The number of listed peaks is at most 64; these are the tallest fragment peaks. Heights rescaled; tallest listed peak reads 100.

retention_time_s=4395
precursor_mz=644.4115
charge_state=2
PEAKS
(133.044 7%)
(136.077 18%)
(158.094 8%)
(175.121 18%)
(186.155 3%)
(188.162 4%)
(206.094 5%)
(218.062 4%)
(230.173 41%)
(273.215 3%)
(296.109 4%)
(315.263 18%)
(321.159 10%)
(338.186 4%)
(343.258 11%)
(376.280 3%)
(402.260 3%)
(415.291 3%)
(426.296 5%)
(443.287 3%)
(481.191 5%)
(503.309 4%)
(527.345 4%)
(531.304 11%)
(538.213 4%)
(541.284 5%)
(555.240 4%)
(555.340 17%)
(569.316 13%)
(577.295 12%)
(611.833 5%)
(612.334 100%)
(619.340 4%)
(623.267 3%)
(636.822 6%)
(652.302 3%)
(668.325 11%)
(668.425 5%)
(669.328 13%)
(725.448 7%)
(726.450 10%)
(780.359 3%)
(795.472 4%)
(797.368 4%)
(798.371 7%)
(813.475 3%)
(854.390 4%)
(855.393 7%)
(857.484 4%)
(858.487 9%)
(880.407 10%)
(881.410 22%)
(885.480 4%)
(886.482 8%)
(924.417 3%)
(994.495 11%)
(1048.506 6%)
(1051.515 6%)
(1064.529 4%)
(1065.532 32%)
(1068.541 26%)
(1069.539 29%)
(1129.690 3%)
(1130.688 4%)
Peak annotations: none made
Possible peptides: none found

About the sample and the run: Species: Desulfitobacterium hafniense DCB-2. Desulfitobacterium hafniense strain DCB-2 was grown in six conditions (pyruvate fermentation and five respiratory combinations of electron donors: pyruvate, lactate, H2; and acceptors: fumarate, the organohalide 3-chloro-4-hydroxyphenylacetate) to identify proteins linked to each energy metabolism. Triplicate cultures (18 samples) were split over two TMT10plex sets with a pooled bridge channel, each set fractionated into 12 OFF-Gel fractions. Sample details: strain: DCB-2; material: cells; extract: OFF-Gel peptide fraction; fraction: 07. The digesting enzyme was trypsin. Precursors were fragmented using HCD; instrument: Orbitrap Fusion Lumos.